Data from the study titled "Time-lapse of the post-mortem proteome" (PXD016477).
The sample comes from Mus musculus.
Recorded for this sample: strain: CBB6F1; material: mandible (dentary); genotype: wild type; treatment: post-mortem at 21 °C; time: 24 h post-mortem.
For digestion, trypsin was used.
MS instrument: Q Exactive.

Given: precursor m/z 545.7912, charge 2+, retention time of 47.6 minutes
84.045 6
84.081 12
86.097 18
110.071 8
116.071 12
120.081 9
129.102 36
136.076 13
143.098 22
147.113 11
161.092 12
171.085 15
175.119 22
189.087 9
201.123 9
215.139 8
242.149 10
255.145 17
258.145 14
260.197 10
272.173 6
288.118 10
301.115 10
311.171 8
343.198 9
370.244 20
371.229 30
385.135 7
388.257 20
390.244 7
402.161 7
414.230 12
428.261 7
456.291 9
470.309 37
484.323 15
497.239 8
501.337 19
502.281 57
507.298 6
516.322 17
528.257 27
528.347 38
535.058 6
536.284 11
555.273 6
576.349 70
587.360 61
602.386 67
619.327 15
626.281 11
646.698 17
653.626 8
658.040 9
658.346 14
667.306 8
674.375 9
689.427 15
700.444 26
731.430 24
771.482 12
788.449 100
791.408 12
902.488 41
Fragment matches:
immonium E-H2O: 84.045
immonium K-NH3: 84.081
immonium L/I: 86.097
y1-H2O: 129.102
y1: 147.113
a2: 161.092
b2: 189.087
y2: 260.197
int(GET): 288.118
int(NGE): 301.115
int(TIQ): 343.198
y3-H2O: 370.244
y3-NH3: 371.229
y3: 388.257
int(TNGE): 402.161
y4: 501.337
y5: 602.386
y6: 731.430
y7: 788.449
y8: 902.488
Top candidate: STNGETIQLK
Confidence: high
PTMs: none; Elemental formula: C45H79N13O18; Monoisotopic mass: 1089.5666 Da; Precursor error: +1.1 ppm; Bond coverage: 8 of 9; Protein: Osteomodulin (Omd, O35103)